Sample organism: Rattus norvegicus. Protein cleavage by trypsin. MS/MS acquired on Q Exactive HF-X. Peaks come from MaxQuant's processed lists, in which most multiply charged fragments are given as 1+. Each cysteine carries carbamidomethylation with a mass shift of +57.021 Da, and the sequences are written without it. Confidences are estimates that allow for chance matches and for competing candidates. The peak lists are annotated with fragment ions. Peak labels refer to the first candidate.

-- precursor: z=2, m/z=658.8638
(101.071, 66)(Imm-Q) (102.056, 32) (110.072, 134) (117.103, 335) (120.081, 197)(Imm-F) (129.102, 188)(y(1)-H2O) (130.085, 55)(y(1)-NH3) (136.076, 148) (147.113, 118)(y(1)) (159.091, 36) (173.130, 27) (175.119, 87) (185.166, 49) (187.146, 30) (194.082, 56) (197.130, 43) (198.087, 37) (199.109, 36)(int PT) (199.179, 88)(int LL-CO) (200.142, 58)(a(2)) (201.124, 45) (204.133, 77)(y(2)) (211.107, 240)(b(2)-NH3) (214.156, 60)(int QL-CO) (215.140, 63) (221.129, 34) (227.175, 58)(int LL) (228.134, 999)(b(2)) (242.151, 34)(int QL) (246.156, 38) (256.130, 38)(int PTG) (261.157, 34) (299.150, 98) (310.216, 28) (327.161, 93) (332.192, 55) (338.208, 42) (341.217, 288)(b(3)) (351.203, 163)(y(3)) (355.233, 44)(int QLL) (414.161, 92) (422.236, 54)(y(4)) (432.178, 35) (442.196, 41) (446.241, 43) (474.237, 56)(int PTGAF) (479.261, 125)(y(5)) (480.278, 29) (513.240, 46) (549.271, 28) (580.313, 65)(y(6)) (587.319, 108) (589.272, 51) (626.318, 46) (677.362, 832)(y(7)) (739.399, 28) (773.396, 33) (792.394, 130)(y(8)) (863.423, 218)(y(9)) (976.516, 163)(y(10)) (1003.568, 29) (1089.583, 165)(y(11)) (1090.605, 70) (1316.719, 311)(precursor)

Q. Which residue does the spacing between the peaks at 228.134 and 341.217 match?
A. The match is leucine or isoleucine (L/I): gap 113.083, residue mass 113.084.

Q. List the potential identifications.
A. VQLLADPTGAFGK, 99%